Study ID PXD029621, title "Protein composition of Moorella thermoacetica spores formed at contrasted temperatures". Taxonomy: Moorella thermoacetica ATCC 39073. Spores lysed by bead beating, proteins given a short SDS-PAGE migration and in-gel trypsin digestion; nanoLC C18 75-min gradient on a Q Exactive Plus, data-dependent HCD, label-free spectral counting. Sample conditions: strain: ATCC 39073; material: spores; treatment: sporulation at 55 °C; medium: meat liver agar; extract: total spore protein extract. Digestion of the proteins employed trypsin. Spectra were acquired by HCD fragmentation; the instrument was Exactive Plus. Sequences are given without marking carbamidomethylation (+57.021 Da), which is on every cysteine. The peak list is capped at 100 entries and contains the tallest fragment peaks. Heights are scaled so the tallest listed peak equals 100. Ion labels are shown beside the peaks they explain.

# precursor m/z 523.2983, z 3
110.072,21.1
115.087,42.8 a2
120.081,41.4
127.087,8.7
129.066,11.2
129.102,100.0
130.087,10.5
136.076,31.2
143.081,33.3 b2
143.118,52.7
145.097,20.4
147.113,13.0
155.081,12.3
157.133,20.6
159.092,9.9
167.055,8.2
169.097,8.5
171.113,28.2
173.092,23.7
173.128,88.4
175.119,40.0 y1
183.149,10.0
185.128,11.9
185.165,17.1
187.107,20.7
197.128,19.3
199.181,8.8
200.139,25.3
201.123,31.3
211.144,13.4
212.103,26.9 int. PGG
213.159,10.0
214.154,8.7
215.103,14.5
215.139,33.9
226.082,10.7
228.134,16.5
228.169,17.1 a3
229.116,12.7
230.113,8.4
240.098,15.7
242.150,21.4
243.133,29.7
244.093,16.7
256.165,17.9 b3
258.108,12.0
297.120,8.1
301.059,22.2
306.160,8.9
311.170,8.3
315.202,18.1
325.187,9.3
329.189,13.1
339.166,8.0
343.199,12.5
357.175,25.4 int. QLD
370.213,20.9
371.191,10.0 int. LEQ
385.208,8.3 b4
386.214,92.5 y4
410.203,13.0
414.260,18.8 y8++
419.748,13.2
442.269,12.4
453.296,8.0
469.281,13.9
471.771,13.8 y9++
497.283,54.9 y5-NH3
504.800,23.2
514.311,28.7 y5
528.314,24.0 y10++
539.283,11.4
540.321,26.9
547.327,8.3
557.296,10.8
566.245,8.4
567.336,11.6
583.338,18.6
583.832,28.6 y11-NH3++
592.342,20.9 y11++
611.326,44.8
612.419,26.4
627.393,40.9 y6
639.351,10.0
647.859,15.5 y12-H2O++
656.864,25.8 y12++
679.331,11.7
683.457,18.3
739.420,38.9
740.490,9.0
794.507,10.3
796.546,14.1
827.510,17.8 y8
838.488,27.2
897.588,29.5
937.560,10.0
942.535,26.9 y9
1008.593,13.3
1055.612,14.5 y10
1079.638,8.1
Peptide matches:
#1 AALEQLDSILKPGGR: very strong
Modified residues: none; Formula: C68H118N20O22; Calculated monoisotopic mass: 1566.8730 Da; Mass error: +0.1 ppm; Explained intensity: 31%; Backbone bonds with an ion: 10 of 14; Precursor neutral mass: 1566.873 Da; Residues the ladder does not order: S8-I9, P12-G14